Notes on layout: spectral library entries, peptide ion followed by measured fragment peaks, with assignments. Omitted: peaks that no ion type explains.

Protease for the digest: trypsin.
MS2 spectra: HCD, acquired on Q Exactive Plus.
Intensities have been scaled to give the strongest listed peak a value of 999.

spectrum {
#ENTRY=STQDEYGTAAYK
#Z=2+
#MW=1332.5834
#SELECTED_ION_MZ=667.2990
   Product m/z        rel_int          label
--------------------------------------------
       101.071            896          Imm-Q
       102.055             63          Imm-E
       129.102            452         y1-H2O
       130.086            196         y1-NH3
       136.076            544          Imm-Y
       147.113            518             y1
       161.092            562             a2
       171.076            538         b2-H2O
       189.087            484             b2
       212.102            136    int GTA-H2O
       230.114            218        int GTA
       292.165            113         y2-H2O
       299.135            245         b3-H2O
       301.151            100       int GTAA
       310.175            714             y2
       355.123             85    int QDE-H2O
       373.132            123        int QDE
       381.213            317             y3
       414.160            121         b4-H2O
       432.170            117             b4
       452.250            231             y4
       553.295            169             y5
       564.253            227      y10-H2O++
       610.318            914             y6
       773.381            857             y7
       884.407            111         y8-H2O
       902.422            463             y8
      1017.450            999             y9
      1127.489             92        y10-H2O
      1128.482            310        y10-NH3
      1145.497            373            y10
}
Conf.: firm, 99%